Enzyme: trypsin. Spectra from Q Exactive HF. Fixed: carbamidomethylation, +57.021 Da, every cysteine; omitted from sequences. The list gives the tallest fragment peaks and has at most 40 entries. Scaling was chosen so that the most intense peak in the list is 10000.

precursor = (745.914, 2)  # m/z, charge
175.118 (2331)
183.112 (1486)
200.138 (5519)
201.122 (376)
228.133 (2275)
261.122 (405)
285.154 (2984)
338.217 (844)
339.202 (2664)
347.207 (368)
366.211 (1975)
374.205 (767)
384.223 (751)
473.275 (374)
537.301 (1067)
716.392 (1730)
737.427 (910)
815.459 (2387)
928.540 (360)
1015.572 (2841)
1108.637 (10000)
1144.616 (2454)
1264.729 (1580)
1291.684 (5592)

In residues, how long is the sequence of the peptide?
Residues: 13.

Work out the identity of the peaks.
175.12 y1+, 716.39 y6+, 815.46 y7+, 928.54 y8+, 1015.57 y9+, 1144.62 y10+, 1291.68 y11+, 200.14 b2+, 347.21 b3+, 183.11 b2-NH3+, 201.12 SL internal

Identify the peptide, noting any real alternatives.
{"AKFESLVEDLIAR": 0.99}

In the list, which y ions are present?
y1, y6, y7, y8, y9, y10 and y11.

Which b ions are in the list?
b2 and b3.

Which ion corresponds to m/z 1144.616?
m/z: 1144.616 | Ion: y10+ | Description: the last 10 residues (ESLVEDLIAR), charge 1+

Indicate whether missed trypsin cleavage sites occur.
1, namely after K2.